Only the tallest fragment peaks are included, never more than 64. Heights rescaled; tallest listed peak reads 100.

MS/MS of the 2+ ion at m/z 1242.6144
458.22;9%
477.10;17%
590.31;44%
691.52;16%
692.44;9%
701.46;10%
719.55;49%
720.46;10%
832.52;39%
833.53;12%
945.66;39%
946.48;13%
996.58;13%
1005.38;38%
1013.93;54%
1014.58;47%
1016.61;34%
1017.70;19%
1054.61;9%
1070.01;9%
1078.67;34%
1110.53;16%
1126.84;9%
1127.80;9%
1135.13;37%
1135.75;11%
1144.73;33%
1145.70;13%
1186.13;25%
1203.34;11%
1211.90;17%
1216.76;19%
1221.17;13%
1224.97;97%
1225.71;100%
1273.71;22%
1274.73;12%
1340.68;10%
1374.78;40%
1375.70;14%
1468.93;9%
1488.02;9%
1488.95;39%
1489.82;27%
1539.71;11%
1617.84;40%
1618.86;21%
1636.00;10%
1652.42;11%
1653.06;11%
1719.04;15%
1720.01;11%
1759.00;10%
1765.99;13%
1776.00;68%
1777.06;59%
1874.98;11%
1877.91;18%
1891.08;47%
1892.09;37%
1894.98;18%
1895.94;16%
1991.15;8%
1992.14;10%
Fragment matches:
| m/z | ion |
|---|---|
| 458.22 | b4 |
| 590.31 | y4 |
| 691.52 | b6-18 |
| 701.46 | y5-18 |
| 719.55 | y5 |
| 720.46 | y5 M+1 |
| 832.52 | y6 |
| 833.53 | y6 M+1 |
| 945.66 | y7 |
| 946.48 | y7 M+1 |
| 996.58 | b9 |
| 1013.93 | y17^2 |
| 1016.61 | y8 |
| 1017.70 | y8 M+1 |
| 1078.67 | y18^2 |
| 1110.53 | b10 |
| 1135.13 | y19^2 |
| 1144.73 | y9 |
| 1145.70 | y9 M+1 |
| 1273.71 | y10 |
| 1274.73 | y10 M+1 |
| 1340.68 | b12 |
| 1374.78 | y11 |
| 1375.70 | y11 M+1 |
| 1488.95 | y12 |
| 1489.82 | y12 M+1 |
| 1539.71 | b14 |
| 1617.84 | y13 |
| 1618.86 | y13 M+1 |
| 1719.04 | y14 |
| 1720.01 | y14 M+1 |
| 1759.00 | y15-17 |
| 1765.99 | b16 |
| 1776.00 | y15 |
| 1777.06 | y15 M+1 |
| 1877.91 | b17-17 |
| 1891.08 | y16 |
| 1892.09 | y16 M+1 |
| 1894.98 | b17 |
| 1895.94 | b17 M+1 |
Putative peptide: NTLEK[+8.0142]DGTENTEQALLEIYER[+10.0083]
Estimated confidence: secure
Other contenders: none in contention
Chemical formula: C92[13C]12H168N22[15N]6O41
Monoisotopic mass: 2483.2146 Da
Intensity explained: 67%
Protein match: DNA-directed RNA polymerase subunit beta (rpoB, A6QEJ4)
Location: 219-239
Neutral mass: 2483.214 Da
Residues the ladder does not order: N1-T2, I18-R21

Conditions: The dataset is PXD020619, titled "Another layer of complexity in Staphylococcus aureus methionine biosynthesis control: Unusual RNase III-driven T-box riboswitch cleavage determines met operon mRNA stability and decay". Taxon: Staphylococcus aureus subsp. aureus str. Newman. Experimental condition: strain: Newman; material: cells; medium: chemically defined medium without methionine; treatment: methionine addition after methionine deprivation; dose: 10 mM methionine. Protein cleavage by trypsin. Expect fragment mass errors of up to 0.5 m/z.